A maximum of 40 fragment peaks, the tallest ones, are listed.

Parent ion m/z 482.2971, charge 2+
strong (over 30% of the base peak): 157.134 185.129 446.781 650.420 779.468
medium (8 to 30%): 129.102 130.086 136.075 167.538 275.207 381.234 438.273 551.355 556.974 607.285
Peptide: ALEVLYKK [0.99]
Modified residues: none | Molecular formula: C46H78N10O12 | Monoisotopic mass: 962.5801 Da | Explained intensity: 91% | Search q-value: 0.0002 | Source protein: Cytosol non-specific dipeptidase (CPZ25_007975, A0A4P9C6Y0) | Position in protein: 282-289 | Organism: Eubacterium maltosivorans | Order not shown by the fragments: none
Interpreted peaks: 129.10 -> y1-H2O, 130.09 -> y1-NH3, 136.08 -> imm(Y), 157.13 -> a2, 185.13 -> b2, 275.21 -> y2, 381.23 -> y6-H2O++, 438.27 -> y3, 446.78 -> y7++, 551.36 -> y4, 650.42 -> y5, 779.47 -> y6

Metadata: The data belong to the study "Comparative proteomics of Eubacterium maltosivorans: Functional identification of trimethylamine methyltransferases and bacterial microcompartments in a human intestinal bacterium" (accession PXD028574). The sample under study is from Eubacterium maltosivorans. Recorded for this sample: material: cells; medium: basal medium with 2.5 g/L peptone and 2.5 g/L yeast extract; time: late exponential phase. The protease used was trypsin. Instrument: Orbitrap Exploris 480 (fragmentation by HCD).